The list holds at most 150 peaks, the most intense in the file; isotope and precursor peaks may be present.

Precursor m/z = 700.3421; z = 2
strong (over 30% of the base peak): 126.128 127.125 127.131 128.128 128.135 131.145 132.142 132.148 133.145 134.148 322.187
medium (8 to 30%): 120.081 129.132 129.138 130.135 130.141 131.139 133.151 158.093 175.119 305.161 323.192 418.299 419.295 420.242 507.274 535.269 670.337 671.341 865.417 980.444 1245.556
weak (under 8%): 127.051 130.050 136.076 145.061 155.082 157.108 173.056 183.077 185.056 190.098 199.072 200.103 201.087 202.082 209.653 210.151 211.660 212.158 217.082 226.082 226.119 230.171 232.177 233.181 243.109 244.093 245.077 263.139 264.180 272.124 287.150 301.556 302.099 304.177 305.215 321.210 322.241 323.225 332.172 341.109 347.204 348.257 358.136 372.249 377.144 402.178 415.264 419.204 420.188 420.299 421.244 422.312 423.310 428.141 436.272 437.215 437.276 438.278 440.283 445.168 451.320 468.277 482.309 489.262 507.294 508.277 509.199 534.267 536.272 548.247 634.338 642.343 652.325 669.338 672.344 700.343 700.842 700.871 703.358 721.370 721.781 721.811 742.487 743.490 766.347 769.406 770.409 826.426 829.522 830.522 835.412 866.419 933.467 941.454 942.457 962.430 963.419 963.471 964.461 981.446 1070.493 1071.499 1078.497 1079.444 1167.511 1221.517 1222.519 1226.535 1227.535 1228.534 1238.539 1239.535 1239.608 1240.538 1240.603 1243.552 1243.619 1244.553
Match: [+304.2071]-DDVSNQDFR
Probability correct: 0.99
Other possibilities: none found
Calculated mass: 1398.6700 Da; Precursor mass error: -0.3 ppm; Intensity explained: 73%; Cleavages seen: 8 of 8; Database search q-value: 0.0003; Observed mass: 1398.670 Da; Order not fixed by the main ion series: none
Peak annotations: 175.12 y1, 322.19 y2, 437.22 y3, 766.35 y6, 865.42 y7, 980.44 y8, 420.24 b1, 535.27 b2, 634.34 b3, 721.37 b4, 835.41 b5, 963.47 b6, 1078.50 b7, 157.11 y1-H2O, 158.09 y1-NH3, 304.18 y2-H2O, 305.16 y2-NH3, 419.20 y3-H2O, 420.19 y3-NH3, 548.25 y4-NH3, 962.43 y8-H2O, 963.42 y8-NH3, 703.36 b4-H2O, 507.27 a2, 700.34 precursor²⁺, 202.08 internal SN, 243.11 internal NQ, 244.09 internal QD, 358.14 internal NQD, 445.17 internal SNQD, 120.08 imm(F), 305.22 tag ion, 126.13 reporter ion, 127.13 reporter ion, 127.13 reporter ion, 128.13 reporter ion, 128.14 reporter ion, 129.13 reporter ion, 129.14 reporter ion, 130.14 reporter ion, 130.14 reporter ion, 131.14 reporter ion, 131.15 reporter ion, 132.14 reporter ion, 132.15 reporter ion, 133.15 reporter ion, 133.15 reporter ion, 134.15 reporter ion, 323.19 y2 13C, 421.24 b1 13C, 508.28 a2 13C, 536.27 b2 13C, 700.84 precursor²⁺ 13C, 866.42 y7 13C, 981.45 y8 13C

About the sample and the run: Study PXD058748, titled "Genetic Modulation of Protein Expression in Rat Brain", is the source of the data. Sample: Rattus norvegicus. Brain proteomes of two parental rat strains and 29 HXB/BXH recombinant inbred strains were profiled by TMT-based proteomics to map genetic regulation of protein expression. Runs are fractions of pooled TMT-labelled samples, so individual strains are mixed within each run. Digestion of the proteins employed trypsin. Acquisition: HCD on Orbitrap Fusion.